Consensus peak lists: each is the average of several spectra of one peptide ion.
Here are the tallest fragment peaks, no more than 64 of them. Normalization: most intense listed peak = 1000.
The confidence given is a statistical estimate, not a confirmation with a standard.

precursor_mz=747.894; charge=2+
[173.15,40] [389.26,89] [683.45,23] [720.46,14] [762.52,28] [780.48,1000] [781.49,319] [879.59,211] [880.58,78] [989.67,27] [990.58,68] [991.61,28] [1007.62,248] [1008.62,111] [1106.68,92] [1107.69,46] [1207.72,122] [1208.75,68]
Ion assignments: 683.45 is y7, 780.48 is y8 +P, 879.59 is y9 +V, 1007.62 is y10 +Q, 1106.68 is y11 +V, 1207.72 is y12 +T, 389.26 is b3 +TWT, 762.52 is y8-H2O, 989.67 is y10-H2O, 990.58 is y10-NH3, 781.49 is y8 13C, 880.58 is y9 13C, 991.61 is y10-NH3 13C, 1008.62 is y10 13C, 1107.69 is y11 13C, 1208.75 is y12 13C
Peptide candidates: {"TWTVQVPAGTAHAR": "very likely, 90%"}
Modifications: none
Elemental formula: C66H103N21O19
Share of listed intensity explained: 98%

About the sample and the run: Sample source (organism): Zea mays. Fragmented using HCD. MS2 resolution: low (0.5 m/z tolerance).